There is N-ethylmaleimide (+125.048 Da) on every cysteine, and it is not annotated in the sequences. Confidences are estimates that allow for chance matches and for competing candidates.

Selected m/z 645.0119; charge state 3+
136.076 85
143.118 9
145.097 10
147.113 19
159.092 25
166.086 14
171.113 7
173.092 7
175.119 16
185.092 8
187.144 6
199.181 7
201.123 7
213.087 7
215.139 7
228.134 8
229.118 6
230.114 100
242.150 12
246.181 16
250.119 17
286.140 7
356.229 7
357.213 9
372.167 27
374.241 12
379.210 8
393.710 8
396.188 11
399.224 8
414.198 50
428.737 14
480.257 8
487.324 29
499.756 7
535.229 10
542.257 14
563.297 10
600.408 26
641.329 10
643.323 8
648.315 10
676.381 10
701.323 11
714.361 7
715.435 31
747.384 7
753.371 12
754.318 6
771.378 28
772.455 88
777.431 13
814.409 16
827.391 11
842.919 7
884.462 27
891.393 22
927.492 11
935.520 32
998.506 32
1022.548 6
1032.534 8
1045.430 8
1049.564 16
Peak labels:
y1: 147.11
y2: 246.18
y3: 374.24
y4: 487.32
y5: 600.41
y6: 715.44
y7: 772.46
y8: 935.52
y9: 1049.56
b2: 242.15
b3: 379.21
b4: 480.26
b6: 714.36
b7: 771.38
b8: 884.46
b9: 998.51
b9(2+): 499.76
y3-H2O: 356.23
y3-NH3: 357.21
y9-NH3: 1032.53
b7-H2O: 753.37
int GL-CO: 143.12
int GL: 171.11
int DI-CO: 201.12
int LN: 228.13
int DI: 229.12
int GDI: 286.14
int GDIL: 399.22
immonium Y: 136.08
Plausible peptides:
1. LQHTFSGLNYGDILQVK [almost certain, 99%]
Formula: C88H137N23O26
Theoretical neutral mass: 1932.0105 Da
Precursor error: +1.7 ppm
Bonds covered: 14 of 16
Probable second peptide in the scan: NAWYLVGAPSPN, charge 2, m/z 644.82; its peaks: y2 230.11, b3 372.17, y4 414.20, b4 535.23, y6 542.26, y7 641.33, b5 648.32, b6 747.38

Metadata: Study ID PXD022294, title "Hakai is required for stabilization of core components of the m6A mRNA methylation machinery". Sample organism: Drosophila melanogaster. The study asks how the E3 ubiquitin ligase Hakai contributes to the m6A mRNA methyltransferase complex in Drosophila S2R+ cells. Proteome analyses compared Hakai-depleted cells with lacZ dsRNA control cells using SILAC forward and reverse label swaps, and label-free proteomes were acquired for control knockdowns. The sample: strain: S2R+; material: cells; genotype: control knockdown (lacZ dsRNA). Proteolytic enzyme: trypsin. Instrument = Q Exactive Plus; fragmentation = HCD.